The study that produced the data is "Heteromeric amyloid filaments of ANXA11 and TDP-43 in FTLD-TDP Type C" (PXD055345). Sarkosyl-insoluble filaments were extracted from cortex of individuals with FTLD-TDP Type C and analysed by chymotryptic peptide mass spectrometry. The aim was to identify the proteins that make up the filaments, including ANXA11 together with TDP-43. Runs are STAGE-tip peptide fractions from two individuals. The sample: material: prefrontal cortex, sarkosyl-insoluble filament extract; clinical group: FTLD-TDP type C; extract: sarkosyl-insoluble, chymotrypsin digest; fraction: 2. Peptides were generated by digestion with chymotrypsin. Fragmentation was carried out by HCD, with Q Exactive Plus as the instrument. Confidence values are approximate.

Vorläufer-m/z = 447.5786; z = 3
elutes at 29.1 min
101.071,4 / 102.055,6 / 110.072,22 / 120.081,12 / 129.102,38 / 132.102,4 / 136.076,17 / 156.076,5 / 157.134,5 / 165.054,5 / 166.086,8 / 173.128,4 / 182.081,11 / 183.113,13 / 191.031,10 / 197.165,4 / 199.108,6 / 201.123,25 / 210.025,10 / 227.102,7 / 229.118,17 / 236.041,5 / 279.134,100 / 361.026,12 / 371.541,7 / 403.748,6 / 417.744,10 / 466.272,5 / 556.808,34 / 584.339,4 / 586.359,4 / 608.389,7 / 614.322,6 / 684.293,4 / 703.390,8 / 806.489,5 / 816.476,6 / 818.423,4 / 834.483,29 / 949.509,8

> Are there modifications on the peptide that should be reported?
None to report.

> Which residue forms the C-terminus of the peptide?
Tyrosine (Y).

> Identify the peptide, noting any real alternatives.
IDPETKKHIPY
Certainty: 0.99

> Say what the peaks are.
102.055 [imm(E)], 110.072 [imm(H)], 136.076 [imm(Y)], 182.081 [y1], 199.108 [internal-PE-CO], 201.123 [a2], 227.102 [internal-PE], 229.118 [b2], 279.134 [y2], 371.541 [y9^3], 556.808 [y9^2], 584.339 [internal-PETKK], 614.322 [y10^2], 949.509 [b8]